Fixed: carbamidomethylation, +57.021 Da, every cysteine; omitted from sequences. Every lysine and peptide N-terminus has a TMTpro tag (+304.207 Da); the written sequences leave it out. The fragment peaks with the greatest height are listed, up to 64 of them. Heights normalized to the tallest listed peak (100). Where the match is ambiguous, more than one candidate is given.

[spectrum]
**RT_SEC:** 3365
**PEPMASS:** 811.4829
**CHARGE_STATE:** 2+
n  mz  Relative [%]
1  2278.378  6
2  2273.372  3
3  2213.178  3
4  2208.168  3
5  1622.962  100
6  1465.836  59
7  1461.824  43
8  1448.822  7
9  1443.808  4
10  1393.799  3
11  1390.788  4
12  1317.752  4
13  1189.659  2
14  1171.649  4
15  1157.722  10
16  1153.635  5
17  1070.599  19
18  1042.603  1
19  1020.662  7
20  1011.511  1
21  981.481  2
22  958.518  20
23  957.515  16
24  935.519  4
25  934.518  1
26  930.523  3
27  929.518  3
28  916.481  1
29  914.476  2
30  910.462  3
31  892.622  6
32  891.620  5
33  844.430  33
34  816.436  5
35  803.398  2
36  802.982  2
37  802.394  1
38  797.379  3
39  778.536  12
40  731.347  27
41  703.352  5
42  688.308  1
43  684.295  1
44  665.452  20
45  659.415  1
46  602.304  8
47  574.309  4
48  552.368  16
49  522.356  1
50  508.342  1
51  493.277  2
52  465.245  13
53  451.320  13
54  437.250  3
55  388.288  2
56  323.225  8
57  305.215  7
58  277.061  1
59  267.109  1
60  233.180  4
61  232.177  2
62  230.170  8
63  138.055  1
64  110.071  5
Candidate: CHELIITK [firm]
Modifications: only the fixed ones | Chemical formula: C60[13C]14H126N14[15N]4O19S | Calculated mass: 1620.9518 Da | Intensity explained: 43% | Bonds covered: 7 of 7 | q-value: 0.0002 | Taxon: Rattus norvegicus | Precursor neutral mass: 1620.951 Da
Annotated peaks: {"b4": 844.430, "b3": 731.347, "y3": 665.452, "b6": 1070.599, "y2": 552.368, "b5": 957.515, "y1": 451.320, "b1": 465.245, "y4": 778.536, "y7": 1157.722, "b2": 602.304, "whole tag": 305.215, "y6": 1020.662, "a3": 703.352, "y5": 891.620, "Imm-H": 110.071, "a4": 816.436, "b7-H2O": 1153.635, "b7": 1171.649, "a2": 574.309, "a1": 437.250, "a5 iso1": 930.523, "a5": 929.518, "int HELI": 493.277, "a6": 1042.603}

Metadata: Source organism: Rattus norvegicus. Sample details: material: hippocampus; time: young adult (8 weeks old at start); tmt mix: ethanol gavage and water gavage rats; fraction: 7. Digestion of the proteins employed trypsin. Acquired on Q Exactive HF.